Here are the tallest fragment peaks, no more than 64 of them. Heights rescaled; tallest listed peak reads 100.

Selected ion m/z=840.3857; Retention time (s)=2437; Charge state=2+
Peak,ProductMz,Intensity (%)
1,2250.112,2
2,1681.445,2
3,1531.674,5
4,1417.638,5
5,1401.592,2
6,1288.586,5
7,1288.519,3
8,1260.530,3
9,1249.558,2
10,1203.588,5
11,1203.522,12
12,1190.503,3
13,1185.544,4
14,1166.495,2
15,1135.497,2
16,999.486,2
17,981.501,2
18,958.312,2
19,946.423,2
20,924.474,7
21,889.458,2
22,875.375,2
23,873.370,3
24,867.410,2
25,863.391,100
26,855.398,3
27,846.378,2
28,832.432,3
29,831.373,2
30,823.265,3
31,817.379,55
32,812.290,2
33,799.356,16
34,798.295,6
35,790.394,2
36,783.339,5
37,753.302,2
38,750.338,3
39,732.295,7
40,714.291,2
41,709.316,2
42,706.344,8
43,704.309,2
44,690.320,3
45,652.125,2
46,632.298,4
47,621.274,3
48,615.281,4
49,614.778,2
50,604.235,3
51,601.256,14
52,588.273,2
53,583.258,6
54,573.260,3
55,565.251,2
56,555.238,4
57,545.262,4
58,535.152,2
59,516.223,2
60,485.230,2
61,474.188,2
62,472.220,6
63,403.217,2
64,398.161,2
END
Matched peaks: {"555.24": "y4", "863.39": "y7", "1135.50": "y10", "1249.56": "y11", "545.26": "b5", "632.30": "b6", "817.38": "b8", "1288.59": "b12", "1417.64": "b13", "846.38": "y7-NH3", "615.28": "b6-NH3", "799.36": "b8-H2O", "831.37": "precursor-H2O++", "472.22": "internal-PPNY", "601.26": "internal-PPNYE", "732.30": "internal-PPNYEM"}
Possible identities:
- FSPVNSGQPPNYEML | 99%
Error: -5.5 ppm | Share of listed intensity explained: 61% | Backbone bonds with an ion: 7 of 14 | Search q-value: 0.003

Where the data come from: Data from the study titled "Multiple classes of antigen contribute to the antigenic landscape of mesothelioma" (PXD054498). Organism of origin: Homo sapiens. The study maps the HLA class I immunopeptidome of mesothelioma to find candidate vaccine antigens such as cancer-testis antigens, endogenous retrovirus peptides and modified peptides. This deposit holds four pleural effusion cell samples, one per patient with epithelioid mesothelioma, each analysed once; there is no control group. The peptides under study were measured in the absence of a protease digestion step. Which instrument? Bruker Daltonics timsTOF series.